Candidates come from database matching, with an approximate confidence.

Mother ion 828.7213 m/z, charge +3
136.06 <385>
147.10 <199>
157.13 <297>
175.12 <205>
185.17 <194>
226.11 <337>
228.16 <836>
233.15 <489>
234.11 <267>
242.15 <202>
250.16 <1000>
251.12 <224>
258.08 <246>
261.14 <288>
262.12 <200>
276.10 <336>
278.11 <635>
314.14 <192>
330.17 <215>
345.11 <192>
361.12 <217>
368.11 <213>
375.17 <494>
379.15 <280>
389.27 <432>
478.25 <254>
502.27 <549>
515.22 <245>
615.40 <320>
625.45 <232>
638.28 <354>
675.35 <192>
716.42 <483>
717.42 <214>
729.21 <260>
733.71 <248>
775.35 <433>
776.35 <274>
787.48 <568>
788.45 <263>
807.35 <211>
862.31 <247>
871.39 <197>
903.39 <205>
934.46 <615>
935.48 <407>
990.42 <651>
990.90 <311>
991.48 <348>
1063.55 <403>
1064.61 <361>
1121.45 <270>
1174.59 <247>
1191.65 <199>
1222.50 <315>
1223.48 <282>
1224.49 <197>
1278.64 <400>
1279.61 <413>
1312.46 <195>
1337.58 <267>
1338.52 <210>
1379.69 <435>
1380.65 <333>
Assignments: 175.12: y1 | 478.25: y4 | 638.28: y5 | 775.35: y6 | 903.39: y7 | 990.42: y8 | 1121.45: y9 | 1222.50: y10 | 1337.58: y11 | 733.71: y12^2 | 807.35: y13^2 | 228.16: b2 | 375.17: b3 | 157.13: y1-18 | 862.31: y14-17^2 or y14-18^2 | 776.35: y6 iso1 | 1223.48: y10 iso1 | 1338.52: y11 iso1
Rank 1: INFLQQQFQDTMSQHC(cam)GVFR
Chance of being right: 0.99
Error: -2.2 ppm | Bond coverage: 13 of 19 | From protein: Succinate dehydrogenase flavoprotein subunit (Tery_2474, Q111Z1) | Residues: 446-465 | Neutral mass: 2483.142 Da

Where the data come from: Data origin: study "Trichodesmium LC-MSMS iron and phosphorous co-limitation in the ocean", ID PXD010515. Sample organism: Trichodesmium erythraeum IMS101. Recorded for this sample: strain: IMS101. The protein sample was treated with trypsin for digestion. The measurements were made on Orbitrap Fusion. Low-resolution MS/MS; allow 0.5 m/z on fragment masses.